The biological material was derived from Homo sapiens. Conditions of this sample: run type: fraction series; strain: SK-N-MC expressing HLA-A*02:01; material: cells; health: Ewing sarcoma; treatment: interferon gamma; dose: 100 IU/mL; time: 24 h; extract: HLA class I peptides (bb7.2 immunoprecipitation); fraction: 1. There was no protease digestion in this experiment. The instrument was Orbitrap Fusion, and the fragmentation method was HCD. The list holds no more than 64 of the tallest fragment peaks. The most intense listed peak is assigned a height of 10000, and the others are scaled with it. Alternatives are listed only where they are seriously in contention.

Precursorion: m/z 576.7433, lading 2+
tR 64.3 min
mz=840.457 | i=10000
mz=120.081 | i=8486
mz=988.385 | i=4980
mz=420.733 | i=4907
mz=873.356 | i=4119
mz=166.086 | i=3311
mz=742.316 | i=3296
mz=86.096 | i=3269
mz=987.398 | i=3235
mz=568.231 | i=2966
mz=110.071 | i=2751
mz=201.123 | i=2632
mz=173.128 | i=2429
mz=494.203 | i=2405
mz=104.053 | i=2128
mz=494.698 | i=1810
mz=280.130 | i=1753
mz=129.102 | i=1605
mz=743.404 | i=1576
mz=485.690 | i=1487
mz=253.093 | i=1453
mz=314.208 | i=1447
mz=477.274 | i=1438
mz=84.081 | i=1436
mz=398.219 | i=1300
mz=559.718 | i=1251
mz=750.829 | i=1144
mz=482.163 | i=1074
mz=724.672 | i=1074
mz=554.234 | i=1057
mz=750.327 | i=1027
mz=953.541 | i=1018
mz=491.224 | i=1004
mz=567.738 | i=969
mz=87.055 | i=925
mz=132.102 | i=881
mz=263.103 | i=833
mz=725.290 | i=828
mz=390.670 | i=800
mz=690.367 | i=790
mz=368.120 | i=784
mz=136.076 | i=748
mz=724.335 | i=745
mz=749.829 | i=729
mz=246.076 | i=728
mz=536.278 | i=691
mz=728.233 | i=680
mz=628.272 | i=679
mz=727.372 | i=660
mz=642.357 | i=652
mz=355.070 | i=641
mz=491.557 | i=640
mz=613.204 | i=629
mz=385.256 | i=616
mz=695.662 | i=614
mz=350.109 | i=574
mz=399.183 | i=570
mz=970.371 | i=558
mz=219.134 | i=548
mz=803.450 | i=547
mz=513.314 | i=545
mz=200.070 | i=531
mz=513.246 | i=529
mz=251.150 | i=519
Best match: FLHDDNMNF
Probability correct: 0.99
Monoisotopic mass: 1151.4706 Da; Precursor mass error: +1.3 ppm; Matched intensity: 53%; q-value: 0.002; Source protein: Armadillo-like helical domain-containing protein 3 (ARMH3, Q5T2E6); Neutral mass: 1151.472 Da
Fragment assignments: 86.096 is imm(L/I), 87.055 is imm(N), 104.053 is imm(M), 110.071 is imm(H), 120.081 is imm(F), 166.086 is y1, 251.150 is int. LH, 253.093 is int. HD, 263.103 is y2-NH3, 280.130 is y2, 368.120 is int. HDD, 398.219 is b3, 482.163 is int. HDDN, 485.690 is b8-NH3²⁺, 494.203 is b8²⁺, 494.698 is y8-NH3²⁺, 513.246 is b4, 567.738 is precursor-H2O²⁺, 568.231 is precursor-NH3²⁺, 628.272 is b5, 725.290 is b6-NH3, 742.316 is b6, 873.356 is b7, 970.371 is b8-NH3, 987.398 is b8, 988.385 is y8-NH3